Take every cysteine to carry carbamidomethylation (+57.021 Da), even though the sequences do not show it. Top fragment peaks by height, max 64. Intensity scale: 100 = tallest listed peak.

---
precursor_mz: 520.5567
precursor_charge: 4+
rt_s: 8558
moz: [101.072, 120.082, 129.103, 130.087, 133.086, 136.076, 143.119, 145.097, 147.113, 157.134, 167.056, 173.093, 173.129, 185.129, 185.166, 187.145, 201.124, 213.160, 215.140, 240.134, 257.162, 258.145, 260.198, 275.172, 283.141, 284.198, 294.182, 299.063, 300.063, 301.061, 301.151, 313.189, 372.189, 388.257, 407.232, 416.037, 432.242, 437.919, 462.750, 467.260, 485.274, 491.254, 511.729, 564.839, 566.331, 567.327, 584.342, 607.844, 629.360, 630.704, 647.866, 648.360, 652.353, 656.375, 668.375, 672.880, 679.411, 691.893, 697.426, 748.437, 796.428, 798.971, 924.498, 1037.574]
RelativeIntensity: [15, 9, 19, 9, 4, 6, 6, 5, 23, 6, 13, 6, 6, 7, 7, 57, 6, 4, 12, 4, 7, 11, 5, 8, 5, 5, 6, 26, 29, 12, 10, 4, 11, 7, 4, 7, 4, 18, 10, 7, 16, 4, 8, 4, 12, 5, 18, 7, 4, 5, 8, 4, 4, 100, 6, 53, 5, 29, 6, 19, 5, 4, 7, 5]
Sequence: ATQALVLAPTRELAQQIQK
Match probability: 0.99
Other candidates: nothing close
Mods: none | Elemental formula: C91H159N27O28 | Theoretical neutral mass: 2078.1848 Da | Precursor mass error: +6.2 ppm | Explained intensity: 55% | Protein: Eukaryotic initiation factor 4A-I (EIF4A1, P60842) | Residues: 100-118
Peaks accounted for: immonium Q at 101.072; y1-H2O at 129.103; y1-NH3 at 130.087; a2 at 145.097; y1 at 147.113; AL-CO internal at 157.134; b2 at 173.093; AL internal at 185.129; LV-CO internal at 185.166; LV internal at 213.160; y2-H2O at 257.162; y2-NH3 at 258.145; y2 at 275.172; b3-H2O at 283.141; ALV internal at 284.198; b3 at 301.151; QAL internal at 313.189; b4 at 372.189; y3 at 388.257; y11^3 at 437.919; b5-H2O at 467.260; b5 at 485.274; b6-H2O at 566.331; b6 at 584.342; y10^2 at 607.844; y11-NH3^2 at 647.866; y11^2 at 656.375; PTRELA internal at 668.375; b7-H2O at 679.411; y12^2 at 691.893; b7 at 697.426; y13^2 at 748.437

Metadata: Sample origin: Homo sapiens. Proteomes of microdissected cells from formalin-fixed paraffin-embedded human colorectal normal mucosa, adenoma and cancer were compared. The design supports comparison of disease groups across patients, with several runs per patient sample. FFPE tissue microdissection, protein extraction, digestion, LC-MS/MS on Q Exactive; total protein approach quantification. Experimental condition: material: colorectal tissue, microdissected cells (FFPE); clinical group: cancer. The proteins had been digested by trypsin. The fragments were produced by HCD.